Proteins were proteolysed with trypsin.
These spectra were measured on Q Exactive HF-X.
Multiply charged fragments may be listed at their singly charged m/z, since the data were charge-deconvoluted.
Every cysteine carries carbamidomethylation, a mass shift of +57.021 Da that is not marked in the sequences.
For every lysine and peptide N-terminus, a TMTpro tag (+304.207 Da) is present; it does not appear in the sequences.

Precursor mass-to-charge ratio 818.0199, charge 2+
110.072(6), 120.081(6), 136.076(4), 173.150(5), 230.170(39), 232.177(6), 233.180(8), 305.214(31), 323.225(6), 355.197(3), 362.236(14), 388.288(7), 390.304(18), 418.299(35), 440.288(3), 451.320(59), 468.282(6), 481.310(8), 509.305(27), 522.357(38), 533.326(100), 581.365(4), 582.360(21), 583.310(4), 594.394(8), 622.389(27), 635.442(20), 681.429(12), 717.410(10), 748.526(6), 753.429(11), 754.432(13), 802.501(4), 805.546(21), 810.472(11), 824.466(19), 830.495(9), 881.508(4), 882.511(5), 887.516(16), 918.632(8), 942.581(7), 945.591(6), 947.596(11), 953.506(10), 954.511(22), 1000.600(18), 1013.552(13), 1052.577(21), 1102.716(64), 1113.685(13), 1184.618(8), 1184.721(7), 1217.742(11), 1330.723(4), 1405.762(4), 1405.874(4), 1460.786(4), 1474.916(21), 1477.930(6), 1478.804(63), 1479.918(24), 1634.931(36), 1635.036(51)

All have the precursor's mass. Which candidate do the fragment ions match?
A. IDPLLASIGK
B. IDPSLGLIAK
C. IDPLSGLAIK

Candidate B. How many b and y ions match? 6 for A, 16 for B and 12 for C.

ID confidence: high
Assignments: 451.320 (y1), 522.357 (y2), 635.442 (y3), 748.526 (y4), 805.546 (y5), 918.632 (y6), 1102.716 (y8), 1217.742 (y9), 418.299 (b1), 533.326 (b2), 717.410 (b4), 830.495 (b5), 887.516 (b6), 1000.600 (b7), 1113.685 (b8), 1184.721 (b9), 390.304 (a1), 802.501 (a5), 1635.036 (prec), 355.197 (int PSLG), 468.282 (int PSLGL), 581.365 (int PSLGLI), 305.214 (tag ion)